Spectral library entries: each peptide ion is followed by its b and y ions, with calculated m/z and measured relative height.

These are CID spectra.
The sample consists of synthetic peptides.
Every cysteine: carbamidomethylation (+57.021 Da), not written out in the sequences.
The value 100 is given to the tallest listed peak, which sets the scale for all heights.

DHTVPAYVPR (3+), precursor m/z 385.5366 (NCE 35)
136.589 12 y(2)²⁺
175.119 23 y(1)
186.124 12 y(3)²⁺
227.108 2 b(4)²⁺
253.093 5 b(2)
267.655 68 y(4)²⁺
272.172 96 y(2)
275.635 59 b(5)²⁺
303.174 12 y(5)²⁺
311.153 54 b(6)²⁺
351.700 45 y(6)²⁺
354.141 5 b(3)
371.240 79 y(3)
392.685 37 b(7)²⁺
401.235 3 y(7)²⁺
442.219 54 b(8)²⁺
451.758 4 y(8)²⁺
453.209 100 b(4)
490.745 7 b(9)²⁺
520.288 6 y(9)²⁺
534.303 77 y(4)
550.262 7 b(5)
605.341 9 y(5)
621.299 57 b(6)
784.362 28 b(7)

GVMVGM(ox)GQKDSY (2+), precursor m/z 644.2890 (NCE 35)
182.081 3 y(1)
269.113 14 y(2)
288.138 21 b(3)
349.161 2 y(6)²⁺
384.140 6 y(3)
387.206 18 b(4)
422.679 2 y(7)²⁺
444.228 6 b(5)
451.190 4 y(8)²⁺
452.723 2 b(9)²⁺
500.724 25 y(9)²⁺
510.236 11 b(10)²⁺
512.235 35 y(4)
553.752 91 b(11)²⁺
566.244 62 y(10)²⁺
591.263 14 b(6)
615.778 11 y(11)²⁺
697.315 21 y(6)
776.343 22 b(8)
844.351 16 y(7)
901.372 100 y(8)
904.438 23 b(9)
1000.440 32 y(9)
1019.465 33 b(10)
1106.497 23 b(11)
1131.481 9 y(10)

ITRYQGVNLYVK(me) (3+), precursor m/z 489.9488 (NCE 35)
161.128 2 y(1)
186.124 1 b(3)²⁺
215.139 7 b(2)
260.197 5 y(2)
268.676 2 y(4)²⁺
325.697 8 y(5)²⁺
331.685 7 b(5)²⁺
360.195 4 b(6)²⁺
371.240 4 b(3)
375.231 5 y(6)²⁺
403.742 2 y(7)²⁺
409.730 32 b(7)²⁺
423.260 34 y(3)
466.751 21 b(8)²⁺
467.771 4 y(8)²⁺
523.293 8 b(9)²⁺
536.344 23 y(4)
549.303 8 y(9)²⁺
604.825 5 b(10)²⁺
627.354 42 y(10)²⁺
650.387 100 y(5)
654.359 4 b(11)²⁺
662.362 8 b(5)
677.878 54 y(11)²⁺
719.383 11 b(6)
749.456 3 y(6)
806.477 16 y(7)
818.452 12 b(7)
932.495 2 b(8)

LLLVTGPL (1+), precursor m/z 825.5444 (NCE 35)
286.176 6 y(3)
340.259 14 b(3)
387.224 34 y(4)
439.328 22 b(4)
486.292 30 y(5)
540.376 32 b(5)
597.397 100 b(6)
599.376 19 y(6)
694.450 8 b(7)
712.460 3 y(7)